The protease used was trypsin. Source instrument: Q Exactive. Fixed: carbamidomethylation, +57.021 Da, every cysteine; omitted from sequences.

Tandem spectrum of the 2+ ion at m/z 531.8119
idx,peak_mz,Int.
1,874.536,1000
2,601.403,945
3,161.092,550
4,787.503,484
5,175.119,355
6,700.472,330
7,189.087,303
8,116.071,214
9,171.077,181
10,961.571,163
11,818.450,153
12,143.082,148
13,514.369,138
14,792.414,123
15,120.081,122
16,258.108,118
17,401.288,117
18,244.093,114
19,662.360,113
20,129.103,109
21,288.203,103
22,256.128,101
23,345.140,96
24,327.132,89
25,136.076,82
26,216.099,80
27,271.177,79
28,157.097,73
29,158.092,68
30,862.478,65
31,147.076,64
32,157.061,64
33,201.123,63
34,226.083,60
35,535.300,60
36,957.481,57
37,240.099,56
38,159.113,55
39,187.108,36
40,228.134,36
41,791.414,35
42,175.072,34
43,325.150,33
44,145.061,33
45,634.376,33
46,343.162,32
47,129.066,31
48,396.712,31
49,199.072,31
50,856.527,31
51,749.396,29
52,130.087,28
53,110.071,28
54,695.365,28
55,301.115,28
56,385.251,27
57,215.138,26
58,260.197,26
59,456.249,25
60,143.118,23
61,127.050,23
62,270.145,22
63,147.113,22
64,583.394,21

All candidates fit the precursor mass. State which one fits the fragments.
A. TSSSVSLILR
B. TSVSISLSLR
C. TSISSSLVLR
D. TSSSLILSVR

Choice A, TSSSVSLILR. Series b and y, matched ions: 10 for A, 5 for B, 5 for C and 6 for D.

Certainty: 99%
Peak assignments: 874.536 (y8), 601.403 (y5), 161.092 (a2), 787.503 (y7), 175.119 (y1), 700.472 (y6), 189.087 (b2), 171.077 (b2-H2O), 961.571 (y9), 514.369 (y4), 258.108 (b3-H2O), 401.288 (y3), 288.203 (y2), 345.140 (b4-H2O), 271.177 (y2-NH3), 158.092 (y1-NH3), 147.076 (int SS-CO), 157.061 (int SS-H2O), 201.123 (int SL), 159.113 (int SV-CO), 187.108 (int SV), 175.072 (int SS), 856.527 (y8-H2O), 385.251 (y7-H2O²⁺), 583.394 (y5-H2O)